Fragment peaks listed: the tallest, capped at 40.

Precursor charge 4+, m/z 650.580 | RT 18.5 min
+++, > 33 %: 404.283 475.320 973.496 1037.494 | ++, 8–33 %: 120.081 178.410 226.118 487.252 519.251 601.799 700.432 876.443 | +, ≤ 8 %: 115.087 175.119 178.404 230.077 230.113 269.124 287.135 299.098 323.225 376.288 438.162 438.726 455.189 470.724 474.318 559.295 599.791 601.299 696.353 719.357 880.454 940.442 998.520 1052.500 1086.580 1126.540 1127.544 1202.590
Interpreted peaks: 475.320 -> b2, 1037.494 -> y8, 973.496 -> y8-CH4SO, 404.283 -> b1, 519.251 -> y8 2+, 487.252 -> y8-CH4SO 2+, 700.432 -> b4, 120.081 -> imm F, 226.118 -> PQ internal, 876.443 -> y7-CH4SO, 940.442 -> y7, 455.189 -> PQND internal, 269.124 -> GTQ-H2O internal, 696.353 -> y5, 376.288 -> a1, 175.119 -> y1, 230.113 -> TQ internal, 470.724 -> y7 2+, 438.726 -> y7-CH4SO 2+, 559.295 -> y4, 287.135 -> GTQ internal, 1086.580 -> y9-CH4SO, 998.520 -> b7-H2O, 230.077 -> ND internal
Assignment: [TMTpro]-VAPQNDSFGTQLPPM[Oxidation]HQQQR, 90%
Modifications: a TMTpro tag on the N-terminus and oxidation on M15; Formula: C105[13C]7H176N32[15N]2O35S; Theoretical neutral mass: 2598.2934 Da; Intensity explained: 79%; Backbone bonds with an ion: 8 of 19; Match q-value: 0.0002; Neutral mass: 2598.291 Da

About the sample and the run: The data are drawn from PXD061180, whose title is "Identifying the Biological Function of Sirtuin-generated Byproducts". This sample is of Homo sapiens origin. Sample details: strain: HCT116; material: cell lysate; extract: soluble fraction after 48-58 °C heat gradient; multiplexed treatments: water control, O-acetyl-ADP-ribose, ADP-ribose, nicotinamide, NAD, AMP (1 mM each). Protein digestion was performed with trypsin. Fragment spectra were generated by HCD and measured on Orbitrap Fusion Lumos.